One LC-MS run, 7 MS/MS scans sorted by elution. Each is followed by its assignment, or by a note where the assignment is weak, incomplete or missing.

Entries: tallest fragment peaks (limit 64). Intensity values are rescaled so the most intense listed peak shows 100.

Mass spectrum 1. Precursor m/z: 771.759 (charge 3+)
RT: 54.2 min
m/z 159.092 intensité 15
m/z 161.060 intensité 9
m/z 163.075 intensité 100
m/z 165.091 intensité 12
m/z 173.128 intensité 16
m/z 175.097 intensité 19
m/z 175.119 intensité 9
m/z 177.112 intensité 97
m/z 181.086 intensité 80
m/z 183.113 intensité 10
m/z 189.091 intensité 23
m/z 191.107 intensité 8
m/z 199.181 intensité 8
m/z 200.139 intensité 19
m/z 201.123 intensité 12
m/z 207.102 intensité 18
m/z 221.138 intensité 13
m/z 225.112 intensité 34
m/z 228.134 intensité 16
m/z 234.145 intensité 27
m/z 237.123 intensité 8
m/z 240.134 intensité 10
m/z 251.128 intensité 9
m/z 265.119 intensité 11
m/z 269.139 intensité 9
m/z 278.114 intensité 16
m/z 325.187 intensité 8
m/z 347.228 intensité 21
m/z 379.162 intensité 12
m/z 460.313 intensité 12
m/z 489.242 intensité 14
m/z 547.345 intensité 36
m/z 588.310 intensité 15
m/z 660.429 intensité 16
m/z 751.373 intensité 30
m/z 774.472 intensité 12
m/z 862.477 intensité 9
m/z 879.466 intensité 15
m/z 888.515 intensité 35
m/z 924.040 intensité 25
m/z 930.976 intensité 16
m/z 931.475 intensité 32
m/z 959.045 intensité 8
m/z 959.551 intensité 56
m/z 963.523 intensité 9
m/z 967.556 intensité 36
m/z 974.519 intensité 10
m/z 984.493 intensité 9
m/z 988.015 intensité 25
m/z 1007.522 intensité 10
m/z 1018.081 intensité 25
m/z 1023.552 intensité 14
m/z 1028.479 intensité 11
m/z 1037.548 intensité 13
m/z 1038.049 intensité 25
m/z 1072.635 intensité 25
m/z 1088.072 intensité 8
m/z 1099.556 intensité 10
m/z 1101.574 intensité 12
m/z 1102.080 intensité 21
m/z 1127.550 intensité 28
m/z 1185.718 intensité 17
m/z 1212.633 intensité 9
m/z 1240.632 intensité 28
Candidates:
#1 GGYTSGTFRTVLLANNISLLSK via the M+1 peak [very strong, 99%]
Calculated monoisotopic mass: 2311.2536 Da
Explained intensity: 36%
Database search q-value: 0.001
Stretches of unproven order: G1-Y3, G6-T10, S21-K22
Fragment ions:
234.145 → y(2)
347.228 → y(3)
460.313 → y(4)
547.345 → y(5)
660.429 → y(6)
774.472 → y(7)
888.515 → y(8)
959.551 → y(9)
1072.635 → y(10)
1185.718 → y(11)
924.040 → y(17)^2+
967.556 → y(18)^2+
1018.081 → y(19)^2+
278.114 → b(3)
379.162 → b(4)
1028.479 → b(10)
1127.550 → b(11)
1240.632 → b(12)
959.045 → y(18)-17^2+
974.519 → b(19)-18^2+
1099.556 → a(11)
1212.633 → a(12)

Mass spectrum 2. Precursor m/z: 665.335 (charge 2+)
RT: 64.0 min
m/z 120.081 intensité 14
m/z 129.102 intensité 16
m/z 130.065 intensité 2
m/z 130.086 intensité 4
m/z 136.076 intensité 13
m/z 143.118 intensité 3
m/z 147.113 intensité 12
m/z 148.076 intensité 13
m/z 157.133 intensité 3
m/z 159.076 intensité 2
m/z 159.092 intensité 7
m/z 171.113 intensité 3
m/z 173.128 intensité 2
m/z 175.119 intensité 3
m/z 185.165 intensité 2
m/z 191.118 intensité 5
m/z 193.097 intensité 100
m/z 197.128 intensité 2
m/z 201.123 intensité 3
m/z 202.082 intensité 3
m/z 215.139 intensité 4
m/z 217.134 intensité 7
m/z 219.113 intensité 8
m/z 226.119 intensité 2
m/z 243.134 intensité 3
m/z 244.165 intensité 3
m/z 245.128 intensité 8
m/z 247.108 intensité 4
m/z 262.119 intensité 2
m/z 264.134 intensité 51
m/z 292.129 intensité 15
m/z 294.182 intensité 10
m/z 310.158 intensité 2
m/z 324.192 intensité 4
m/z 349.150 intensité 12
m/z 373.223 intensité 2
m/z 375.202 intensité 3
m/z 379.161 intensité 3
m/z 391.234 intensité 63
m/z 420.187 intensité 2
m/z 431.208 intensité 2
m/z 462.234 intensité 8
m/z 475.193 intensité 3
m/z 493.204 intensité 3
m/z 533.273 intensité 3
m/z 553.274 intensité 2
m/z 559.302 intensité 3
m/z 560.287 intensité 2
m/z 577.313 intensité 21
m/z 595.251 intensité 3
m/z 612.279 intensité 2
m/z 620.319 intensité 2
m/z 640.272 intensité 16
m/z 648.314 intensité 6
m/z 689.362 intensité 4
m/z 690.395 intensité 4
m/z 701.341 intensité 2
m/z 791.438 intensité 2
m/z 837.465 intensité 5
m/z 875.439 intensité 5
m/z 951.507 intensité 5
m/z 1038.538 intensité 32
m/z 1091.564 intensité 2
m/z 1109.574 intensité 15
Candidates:
#1 [Carbamidomethyl]-YASNFLWPFK [strong, 90%]
Calculated monoisotopic mass: 1328.6554 Da
Explained intensity: 82%
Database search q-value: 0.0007
Stretches of unproven order: none
Fragment ions:
147.113 → y(1)
294.182 → y(2)
391.234 → y(3)
577.313 → y(4)
690.395 → y(5)
837.465 → y(6)
951.507 → y(7)
1038.538 → y(8)
1109.574 → y(9)
292.129 → b(2)
379.161 → b(3)
493.204 → b(4)
640.272 → b(5)
129.102 → y(1)-18
130.086 → y(1)-17
373.223 → y(3)-18
559.302 → y(4)-18
560.287 → y(4)-17
1091.564 → y(9)-18
475.193 → b(4)-18
193.097 → a(1)
264.134 → a(2)
612.279 → a(5)
159.076 → int(AS)
202.082 → int(SN)
217.134 → int(PF-28)
245.128 → int(PF)
262.119 → int(NF)
349.150 → int(SNF)
375.202 → int(NFL)
420.187 → int(ASNF)
431.208 → int(WPF)
462.234 → int(SNFL)
120.081 → imm(F)
136.076 → imm(Y)
159.092 → imm(W)

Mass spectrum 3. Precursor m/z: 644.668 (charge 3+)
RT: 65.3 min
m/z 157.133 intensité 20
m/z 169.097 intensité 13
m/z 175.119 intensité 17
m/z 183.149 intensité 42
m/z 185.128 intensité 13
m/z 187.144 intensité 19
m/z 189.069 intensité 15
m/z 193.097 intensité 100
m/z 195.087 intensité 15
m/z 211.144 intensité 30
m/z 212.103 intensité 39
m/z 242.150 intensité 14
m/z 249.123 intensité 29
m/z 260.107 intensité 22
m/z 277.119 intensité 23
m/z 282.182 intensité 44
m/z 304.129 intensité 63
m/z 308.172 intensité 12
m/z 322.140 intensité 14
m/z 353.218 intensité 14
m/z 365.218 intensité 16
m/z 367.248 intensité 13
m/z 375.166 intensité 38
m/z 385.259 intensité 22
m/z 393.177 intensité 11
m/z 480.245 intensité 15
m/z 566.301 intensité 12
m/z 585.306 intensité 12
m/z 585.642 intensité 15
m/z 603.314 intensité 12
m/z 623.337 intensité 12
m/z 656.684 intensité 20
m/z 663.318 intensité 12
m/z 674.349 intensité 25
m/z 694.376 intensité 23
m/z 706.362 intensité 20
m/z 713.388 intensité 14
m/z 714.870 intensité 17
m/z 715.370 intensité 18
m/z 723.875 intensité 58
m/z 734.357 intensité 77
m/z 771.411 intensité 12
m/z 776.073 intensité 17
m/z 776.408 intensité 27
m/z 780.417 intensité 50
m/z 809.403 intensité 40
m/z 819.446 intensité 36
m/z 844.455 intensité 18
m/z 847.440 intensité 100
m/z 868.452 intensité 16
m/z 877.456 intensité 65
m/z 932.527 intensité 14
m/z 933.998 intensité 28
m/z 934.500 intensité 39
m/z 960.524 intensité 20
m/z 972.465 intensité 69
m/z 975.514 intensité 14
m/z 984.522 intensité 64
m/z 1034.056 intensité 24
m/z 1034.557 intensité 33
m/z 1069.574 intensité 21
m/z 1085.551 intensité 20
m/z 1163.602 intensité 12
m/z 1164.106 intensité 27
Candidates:
#1 GGRSTGFALIYDTLDFAK [strong, 90%]
Calculated monoisotopic mass: 1930.9789 Da
Explained intensity: 26%
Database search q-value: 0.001
Stretches of unproven order: G1-F7, T13-L14, F16-K18
Fragment ions:
365.218 → y(3)
480.245 → y(4)
694.376 → y(6)
809.403 → y(7)
972.465 → y(8)
1085.551 → y(9)
663.318 → b(7)
734.357 → b(8)
847.440 → b(9)
960.524 → b(10)
706.362 → a(8)
819.446 → a(9)
932.527 → a(10)
393.177 → int(STGF)

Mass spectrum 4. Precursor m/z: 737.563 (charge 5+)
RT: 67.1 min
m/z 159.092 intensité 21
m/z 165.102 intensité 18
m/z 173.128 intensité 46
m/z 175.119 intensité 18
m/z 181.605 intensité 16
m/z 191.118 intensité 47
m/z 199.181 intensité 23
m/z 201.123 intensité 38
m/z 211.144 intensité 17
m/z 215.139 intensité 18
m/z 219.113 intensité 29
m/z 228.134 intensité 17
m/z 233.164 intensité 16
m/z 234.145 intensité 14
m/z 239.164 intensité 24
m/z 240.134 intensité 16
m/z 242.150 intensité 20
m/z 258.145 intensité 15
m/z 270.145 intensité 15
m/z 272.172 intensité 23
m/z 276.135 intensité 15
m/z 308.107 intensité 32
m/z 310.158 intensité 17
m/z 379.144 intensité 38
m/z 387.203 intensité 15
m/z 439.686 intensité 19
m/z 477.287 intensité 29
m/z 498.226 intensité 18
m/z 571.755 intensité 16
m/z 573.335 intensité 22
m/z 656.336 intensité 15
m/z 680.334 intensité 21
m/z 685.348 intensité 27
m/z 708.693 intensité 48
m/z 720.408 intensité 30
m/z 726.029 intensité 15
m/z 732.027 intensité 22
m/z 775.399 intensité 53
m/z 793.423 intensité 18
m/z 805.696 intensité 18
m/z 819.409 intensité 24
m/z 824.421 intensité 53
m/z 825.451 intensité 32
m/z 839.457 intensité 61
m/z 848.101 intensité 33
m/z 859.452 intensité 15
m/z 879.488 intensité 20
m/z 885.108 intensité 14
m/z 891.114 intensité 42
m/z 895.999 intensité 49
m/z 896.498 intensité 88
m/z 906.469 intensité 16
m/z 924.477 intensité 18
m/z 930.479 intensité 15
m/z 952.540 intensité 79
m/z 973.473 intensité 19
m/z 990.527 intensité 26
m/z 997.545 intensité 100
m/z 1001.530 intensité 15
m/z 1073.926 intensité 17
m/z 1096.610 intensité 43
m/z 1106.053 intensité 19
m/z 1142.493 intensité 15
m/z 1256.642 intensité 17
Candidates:
#1 FAGGDYTTTVEAFISASGRAIQGATSH[Carbamidomethyl]HLGQNFSK [very weak, 30%]
Fragment ions:
234.145 → y(2)
680.334 → y(6)
793.423 → y(7)
930.479 → y(8)
708.693 → y(20)^3+
1106.053 → y(21)^2+
775.399 → y(22)^3+
824.421 → y(23)^3+
848.101 → y(24)^3+
891.114 → y(25)^3+
219.113 → b(2)
276.135 → b(3)
1142.493 → b(11)
191.118 → a(2)

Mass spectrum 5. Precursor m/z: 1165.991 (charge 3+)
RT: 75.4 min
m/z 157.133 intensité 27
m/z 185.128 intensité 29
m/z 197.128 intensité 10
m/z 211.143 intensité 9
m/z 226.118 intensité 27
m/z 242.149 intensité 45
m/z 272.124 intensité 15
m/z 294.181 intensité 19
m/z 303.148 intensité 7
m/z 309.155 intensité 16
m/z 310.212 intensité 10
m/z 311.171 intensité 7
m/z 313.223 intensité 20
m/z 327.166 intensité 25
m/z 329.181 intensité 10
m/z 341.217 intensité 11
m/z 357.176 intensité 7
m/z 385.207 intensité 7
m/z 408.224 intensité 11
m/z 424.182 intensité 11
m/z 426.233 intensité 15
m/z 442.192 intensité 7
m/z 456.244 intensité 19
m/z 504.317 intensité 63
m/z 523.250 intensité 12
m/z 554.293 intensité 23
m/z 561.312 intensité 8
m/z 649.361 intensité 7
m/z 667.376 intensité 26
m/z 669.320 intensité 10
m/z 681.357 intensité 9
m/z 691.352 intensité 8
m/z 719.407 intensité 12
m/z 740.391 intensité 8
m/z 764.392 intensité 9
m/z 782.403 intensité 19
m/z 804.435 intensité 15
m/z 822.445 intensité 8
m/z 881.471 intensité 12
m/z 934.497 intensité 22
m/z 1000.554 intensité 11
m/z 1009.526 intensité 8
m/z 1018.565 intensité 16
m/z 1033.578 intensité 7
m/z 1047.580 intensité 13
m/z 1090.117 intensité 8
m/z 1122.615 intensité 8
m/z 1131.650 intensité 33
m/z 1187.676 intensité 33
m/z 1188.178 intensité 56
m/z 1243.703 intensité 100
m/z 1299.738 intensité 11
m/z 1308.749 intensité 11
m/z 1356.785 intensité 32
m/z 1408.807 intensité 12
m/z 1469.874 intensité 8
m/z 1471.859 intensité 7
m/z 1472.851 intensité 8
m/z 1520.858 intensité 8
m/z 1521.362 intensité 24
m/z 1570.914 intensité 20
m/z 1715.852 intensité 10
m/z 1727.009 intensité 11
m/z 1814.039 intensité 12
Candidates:
#1 ALGVDPQTVQIPVIGGHSGVTILPVLSQSQPLFK [very strong, 99%]
Calculated monoisotopic mass: 3494.9501 Da
Explained intensity: 79%
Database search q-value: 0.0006
Stretches of unproven order: A1-L2, P6-Q7, P12-H17, G19-V20, P24-V25, S27-Q28, S29-Q30, P31-L32, F33-K34
Fragment ions:
294.181 → y(2)
504.317 → y(4)
719.407 → y(6)
934.497 → y(8)
1047.580 → y(9)
1243.703 → y(11)
1356.785 → y(12)
1469.874 → y(13)
1570.914 → y(14)
1727.009 → y(16)
1814.039 → y(17)
1187.676 → y(23)^2+
1520.858 → y(29)^2+
185.128 → b(2)
242.149 → b(3)
341.217 → b(4)
456.244 → b(5)
681.357 → b(7)
782.403 → b(8)
881.471 → b(9)
1009.526 → b(10)
1122.615 → b(11)
1299.738 → y(25)-17^2+
764.392 → b(8)-18
157.133 → a(2)
313.223 → a(4)
197.128 → int(PV)
211.143 → int(IP)
226.118 → int(PQ)
272.124 → int(GVD)
309.155 → int(PQT-18)
310.212 → int(IPV)
311.171 → int(QTV-18)
327.166 → int(PQT)
329.181 → int(QTV)
385.207 → int(LGVD)
426.233 → int(PQTV)
442.192 → int(DPQT)
554.293 → int(PQTVQ)
561.312 → int(PVIGGH)
667.376 → int(PQTVQI)
1188.178 → y(23)^2+ isotope
1521.362 → y(29)^2+ isotope

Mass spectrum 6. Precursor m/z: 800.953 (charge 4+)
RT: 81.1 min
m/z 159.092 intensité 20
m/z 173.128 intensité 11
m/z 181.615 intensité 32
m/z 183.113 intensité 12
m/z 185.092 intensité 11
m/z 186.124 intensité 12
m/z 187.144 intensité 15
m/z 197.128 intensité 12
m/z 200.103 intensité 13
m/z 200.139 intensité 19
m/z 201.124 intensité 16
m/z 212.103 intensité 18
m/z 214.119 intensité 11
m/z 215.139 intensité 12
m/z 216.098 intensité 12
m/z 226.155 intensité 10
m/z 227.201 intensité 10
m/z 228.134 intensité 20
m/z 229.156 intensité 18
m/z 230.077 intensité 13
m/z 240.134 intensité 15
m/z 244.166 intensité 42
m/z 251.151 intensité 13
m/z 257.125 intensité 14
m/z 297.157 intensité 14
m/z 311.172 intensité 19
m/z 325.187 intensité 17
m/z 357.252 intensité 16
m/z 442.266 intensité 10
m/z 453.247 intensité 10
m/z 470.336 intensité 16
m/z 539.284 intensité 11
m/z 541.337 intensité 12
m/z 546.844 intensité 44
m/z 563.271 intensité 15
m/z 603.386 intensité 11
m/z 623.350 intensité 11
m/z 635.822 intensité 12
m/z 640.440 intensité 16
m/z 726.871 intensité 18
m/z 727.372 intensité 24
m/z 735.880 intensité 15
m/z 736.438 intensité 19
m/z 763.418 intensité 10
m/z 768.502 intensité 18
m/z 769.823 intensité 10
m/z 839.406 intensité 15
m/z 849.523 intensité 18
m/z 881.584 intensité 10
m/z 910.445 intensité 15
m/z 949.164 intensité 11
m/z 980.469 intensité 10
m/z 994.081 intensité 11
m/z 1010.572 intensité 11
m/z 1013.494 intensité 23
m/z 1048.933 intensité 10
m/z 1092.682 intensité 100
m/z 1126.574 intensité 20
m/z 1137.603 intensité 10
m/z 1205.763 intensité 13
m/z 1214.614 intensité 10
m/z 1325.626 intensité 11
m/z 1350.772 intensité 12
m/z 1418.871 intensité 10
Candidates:
#1 NDEELNK[Carbamidomethyl]LLSGVTIAQGGVLPNIQAVLLPK [very weak, 25%]
Fragment ions:
244.166 → y(2)
357.252 → y(3)
470.336 → y(4)
640.440 → y(6)
768.502 → y(7)
881.584 → y(8)
1092.682 → y(10)
546.844 → y(10)^2+
1205.763 → y(11)
603.386 → y(11)^2+
1418.871 → y(14)
230.077 → b(2)
1013.494 → b(8)
1126.574 → b(9)
635.822 → b(11)^2+
735.880 → b(13)^2+
226.155 → y(2)-18
726.871 → b(13)-18^2+
727.372 → b(13)-17^2+
173.128 → int(LS-28)
183.113 → int(LS-18)
187.144 → int(TI-28)
197.128 → int(TI-18)
200.103 → int(AQ)
200.139 → int(LN-28)
201.124 → int(LS)
212.103 → int(PN)
214.119 → int(GGV)
215.139 → int(TI)
228.134 → int(LN)
257.125 → int(AQG)
325.187 → int(LPN)
453.247 → int(PNIQ)
623.350 → int(PNIQAV)

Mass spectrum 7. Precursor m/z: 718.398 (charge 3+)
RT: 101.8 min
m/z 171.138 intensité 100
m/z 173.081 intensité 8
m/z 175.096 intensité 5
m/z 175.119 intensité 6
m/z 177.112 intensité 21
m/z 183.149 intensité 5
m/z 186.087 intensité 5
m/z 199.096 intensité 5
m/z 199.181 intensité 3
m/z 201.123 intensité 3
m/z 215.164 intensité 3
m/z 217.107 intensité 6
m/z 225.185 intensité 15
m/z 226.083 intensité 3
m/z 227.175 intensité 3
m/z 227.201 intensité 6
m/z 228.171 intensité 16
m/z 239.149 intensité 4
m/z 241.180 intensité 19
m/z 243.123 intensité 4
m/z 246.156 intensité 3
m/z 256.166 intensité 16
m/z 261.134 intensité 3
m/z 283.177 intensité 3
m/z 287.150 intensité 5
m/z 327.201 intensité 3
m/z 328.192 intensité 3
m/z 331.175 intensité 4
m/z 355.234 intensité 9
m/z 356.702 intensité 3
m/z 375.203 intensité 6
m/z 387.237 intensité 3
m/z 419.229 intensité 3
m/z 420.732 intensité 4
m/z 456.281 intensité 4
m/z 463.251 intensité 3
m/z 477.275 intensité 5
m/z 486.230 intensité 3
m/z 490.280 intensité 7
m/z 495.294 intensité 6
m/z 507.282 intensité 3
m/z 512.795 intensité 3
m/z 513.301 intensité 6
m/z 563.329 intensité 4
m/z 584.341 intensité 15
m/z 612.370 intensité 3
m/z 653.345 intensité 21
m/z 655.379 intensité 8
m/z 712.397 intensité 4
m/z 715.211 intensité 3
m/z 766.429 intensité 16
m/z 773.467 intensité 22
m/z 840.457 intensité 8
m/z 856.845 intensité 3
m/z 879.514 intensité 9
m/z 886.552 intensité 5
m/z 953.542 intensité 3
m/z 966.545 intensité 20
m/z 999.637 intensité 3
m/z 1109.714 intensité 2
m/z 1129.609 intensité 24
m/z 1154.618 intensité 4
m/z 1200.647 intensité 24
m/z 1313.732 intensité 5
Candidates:
#1 [Carbamidomethyl]-VVVTGAAGQIAYSLLYMIAR [moderate, 70%]
Fragment ions:
175.119 → y(1)
246.156 → y(2)
490.280 → y(4)
653.345 → y(5)
766.429 → y(6)
879.514 → y(7)
966.545 → y(8)
1129.609 → y(9)
1200.647 → y(10)
1313.732 → y(11)
256.166 → b(2)
355.234 → b(3)
456.281 → b(4)
513.301 → b(5)
584.341 → b(6)
655.379 → b(7)
712.397 → b(8)
840.457 → b(9)
953.542 → b(10)
375.203 → y(6)-17^2+
495.294 → b(5)-18
228.171 → a(2)
186.087 → int(GQ)
199.181 → int(LL-28)
201.123 → int(VT)
227.175 → int(LL)
477.275 → int(YSLL)

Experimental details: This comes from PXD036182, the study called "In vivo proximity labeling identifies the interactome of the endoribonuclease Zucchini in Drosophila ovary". The sample was prepared from Drosophila melanogaster. TurboID proximity labeling in Drosophila ovaries was used to map the proximal proteome of the piRNA biogenesis endoribonuclease Zucchini (Zuc). Biotinylated peptides from ovaries expressing Zuc-TurboID were compared with a control TurboID construct, here a nuclear export signal (NES) TurboID. Sample details: material: ovary; genotype: transgenic Zucchini-TurboID; treatment: bait: Zucchini-TurboID; extract: streptavidin-enriched biotinylated peptides. The proteins underwent trypsin digestion. Note that the data were acquired on Orbitrap Eclipse with HCD fragmentation.